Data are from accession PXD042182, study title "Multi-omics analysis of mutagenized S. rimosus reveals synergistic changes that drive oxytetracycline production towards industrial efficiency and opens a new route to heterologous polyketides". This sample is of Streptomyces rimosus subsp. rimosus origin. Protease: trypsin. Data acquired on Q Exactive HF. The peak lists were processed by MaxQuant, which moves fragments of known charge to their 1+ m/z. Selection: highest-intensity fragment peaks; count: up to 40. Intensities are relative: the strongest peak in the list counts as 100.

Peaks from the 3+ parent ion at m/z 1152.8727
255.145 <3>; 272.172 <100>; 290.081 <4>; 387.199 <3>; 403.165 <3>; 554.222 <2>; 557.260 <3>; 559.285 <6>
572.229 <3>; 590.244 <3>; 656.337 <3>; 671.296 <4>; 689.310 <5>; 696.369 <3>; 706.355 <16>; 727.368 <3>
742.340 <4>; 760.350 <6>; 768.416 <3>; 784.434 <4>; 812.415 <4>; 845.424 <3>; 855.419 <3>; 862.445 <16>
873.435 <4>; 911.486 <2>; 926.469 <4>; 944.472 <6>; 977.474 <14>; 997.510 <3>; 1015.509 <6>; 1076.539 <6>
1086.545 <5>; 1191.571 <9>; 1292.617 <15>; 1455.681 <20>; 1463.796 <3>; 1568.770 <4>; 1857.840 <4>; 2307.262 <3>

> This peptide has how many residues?
34 residues long.

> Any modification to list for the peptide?
Yes, it is modified: carbamidomethylation on C19.

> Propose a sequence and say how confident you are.
GGSDTTAVALAAALDADVC(cam)EIYTDVDGVFTADPR, probability 0.99

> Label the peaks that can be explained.
mz,ion
272.17,y(2)+
1455.68,y(13)+
862.45,y(8)+
706.36,y(6)+
1292.62,y(12)+
977.47,y(9)+
1191.57,y(11)+
559.29,y(5)+
1076.54,y(10)+
944.47,b(11)+
1015.51,b(12)+
760.35,b(9)+
689.31,b(8)+
1086.55,b(13)+
1568.77,y(14)+
671.30,b(8)-H2O+
873.44,b(10)+
290.08,int C(cam)E
1857.84,y(16)+
926.47,b(11)-H2O+
742.34,b(9)-H2O+
387.20,y(3)+
572.23,b(7)-H2O+
590.24,b(7)+
403.17,int C(cam)EI
855.42,b(10)-H2O+
845.42,y(8)-NH3+
255.15,y(2)-NH3+

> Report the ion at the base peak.
m/z 272.172 is due to y(2)+, that is, the last 2 residues (PR), charge 1+.

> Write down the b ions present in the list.
b7, b8, b9, b10, b11, b12 and b13.